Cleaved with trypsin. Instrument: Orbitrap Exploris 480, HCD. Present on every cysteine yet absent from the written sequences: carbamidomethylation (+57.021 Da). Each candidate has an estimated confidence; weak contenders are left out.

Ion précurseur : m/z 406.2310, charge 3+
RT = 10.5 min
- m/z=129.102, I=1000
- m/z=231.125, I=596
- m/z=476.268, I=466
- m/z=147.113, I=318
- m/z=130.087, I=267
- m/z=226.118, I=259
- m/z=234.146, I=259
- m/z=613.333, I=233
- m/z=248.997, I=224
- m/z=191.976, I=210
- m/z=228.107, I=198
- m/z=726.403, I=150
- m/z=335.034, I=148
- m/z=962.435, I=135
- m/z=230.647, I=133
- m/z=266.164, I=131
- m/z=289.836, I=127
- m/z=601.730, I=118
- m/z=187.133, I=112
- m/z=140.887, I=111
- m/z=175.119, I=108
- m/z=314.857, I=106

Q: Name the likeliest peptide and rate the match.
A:
- KHPQLHIESK, probability 0.99

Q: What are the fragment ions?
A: 147.113 y1, 234.146 y2, 476.268 y4, 613.333 y5, 726.403 y6, 266.164 b2, 129.102 y1-H2O, 130.087 y1-NH3